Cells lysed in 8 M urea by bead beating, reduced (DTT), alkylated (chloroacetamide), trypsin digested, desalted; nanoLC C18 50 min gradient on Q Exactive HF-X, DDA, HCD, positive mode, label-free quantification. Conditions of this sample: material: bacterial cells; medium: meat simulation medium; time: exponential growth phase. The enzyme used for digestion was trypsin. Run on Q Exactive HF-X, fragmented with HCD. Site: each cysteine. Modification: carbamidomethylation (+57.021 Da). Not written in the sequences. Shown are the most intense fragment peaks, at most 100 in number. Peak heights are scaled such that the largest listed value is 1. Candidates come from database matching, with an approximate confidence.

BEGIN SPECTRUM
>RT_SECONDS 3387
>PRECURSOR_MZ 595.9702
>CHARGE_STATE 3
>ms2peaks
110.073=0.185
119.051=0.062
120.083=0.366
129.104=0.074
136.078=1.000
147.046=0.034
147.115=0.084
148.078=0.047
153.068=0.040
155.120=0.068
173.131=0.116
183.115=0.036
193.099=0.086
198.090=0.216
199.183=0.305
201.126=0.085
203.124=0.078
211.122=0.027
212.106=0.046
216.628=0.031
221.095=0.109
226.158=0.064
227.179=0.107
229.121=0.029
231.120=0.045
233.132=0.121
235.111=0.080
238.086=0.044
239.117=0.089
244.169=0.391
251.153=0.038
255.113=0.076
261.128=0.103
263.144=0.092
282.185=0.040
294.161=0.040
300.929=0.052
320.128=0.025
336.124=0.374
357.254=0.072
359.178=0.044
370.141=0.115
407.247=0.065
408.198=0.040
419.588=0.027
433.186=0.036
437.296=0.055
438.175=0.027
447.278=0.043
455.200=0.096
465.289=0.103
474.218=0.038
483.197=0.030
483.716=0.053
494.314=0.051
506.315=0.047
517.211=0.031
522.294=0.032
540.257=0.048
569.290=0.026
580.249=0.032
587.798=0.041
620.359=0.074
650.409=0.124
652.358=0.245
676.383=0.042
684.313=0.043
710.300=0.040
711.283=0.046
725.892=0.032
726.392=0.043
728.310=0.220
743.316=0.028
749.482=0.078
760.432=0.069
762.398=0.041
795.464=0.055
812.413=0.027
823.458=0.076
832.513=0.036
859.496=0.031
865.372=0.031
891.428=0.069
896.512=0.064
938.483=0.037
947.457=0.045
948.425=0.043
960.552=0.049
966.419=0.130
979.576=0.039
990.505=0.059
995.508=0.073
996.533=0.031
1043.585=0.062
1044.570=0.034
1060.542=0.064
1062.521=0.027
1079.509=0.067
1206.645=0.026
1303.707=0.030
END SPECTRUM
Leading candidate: YGDFPYFM(ox)VGVHLPK
Match confidence: 99%
Calculated mass: 1784.8596 Da
Mass error: +16.3 ppm
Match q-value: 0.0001
From protein: Coproheme decarboxylase (hemQ, A0A1D2LJE6)
Organism: Brochothrix thermosphacta
Order not shown by the fragments: Y1-G2, G10-V11
Matched peaks: 147.115 (y(1)), 244.169 (y(2)), 357.254 (y(3)), 494.314 (y(4)), 650.409 (y(6)), 749.482 (y(7)), 896.512 (y(8)), 1043.585 (y(9)), 522.294 (y(9)²⁺), 1206.645 (y(10)), 1303.707 (y(11)), 652.358 (y(11)²⁺), 725.892 (y(12)²⁺), 221.095 (b(2)), 336.124 (b(3)), 483.197 (b(4)), 580.249 (b(5)), 743.316 (b(6)), 129.104 (y(1)-H2O), 226.158 (y(2)-H2O), 832.513 (y(8)-CH4SO), 620.359 (y(11)-CH4SO²⁺), 193.099 (a(2)), 455.200 (a(4)), 233.132 (int(PY-CO)), 251.153 (int(HL)), 261.128 (int(PY)), 294.161 (int(GVH)), 320.128 (int(GDF)), 407.247 (int(GVHL)), 408.198 (int(FPY)), 447.278 (int(VHLP)), 110.073 (imm H), 120.083 (imm F), 136.078 (imm Y), 726.392 (y(12)²⁺ iso1)